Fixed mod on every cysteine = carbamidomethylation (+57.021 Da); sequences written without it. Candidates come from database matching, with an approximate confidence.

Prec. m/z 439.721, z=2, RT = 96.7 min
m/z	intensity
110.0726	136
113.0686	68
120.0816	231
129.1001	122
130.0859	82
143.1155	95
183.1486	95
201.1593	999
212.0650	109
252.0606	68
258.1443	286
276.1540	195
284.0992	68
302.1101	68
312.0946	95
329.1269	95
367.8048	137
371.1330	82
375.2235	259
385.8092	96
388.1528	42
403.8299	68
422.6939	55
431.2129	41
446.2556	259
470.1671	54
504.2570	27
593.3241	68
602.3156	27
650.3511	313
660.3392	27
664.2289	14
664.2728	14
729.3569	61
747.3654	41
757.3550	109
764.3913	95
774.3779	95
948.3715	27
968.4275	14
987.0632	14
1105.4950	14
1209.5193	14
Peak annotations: y2 +EK (276.15) | y3 +V (375.22) | y4 +A (446.26) | y5 +F (593.32) | y6 +G (650.35) | y7 +N (764.39) | y1-H2O (129.10) | y1-NH3 (130.09) | y2-H2O (258.14) | y7-NH3 (747.37) | b2-NH3 (212.07) | prec-NH3^2+ (431.21) | imm(F) (120.08)
Leading candidate: NNGFAVEK
Confidence in the match: 99%
Formula: C38H59N11O13; Monoisotopic mass: 877.4294 Da; Explained intensity: 43%; Cleavages seen: 6 of 7; Measured neutral mass: 877.427 Da; Order taken from the database: E7-K8

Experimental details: Sample origin: Arabidopsis thaliana. Peptides were produced with trypsin as the protease. The data come from TripleTOF 5600.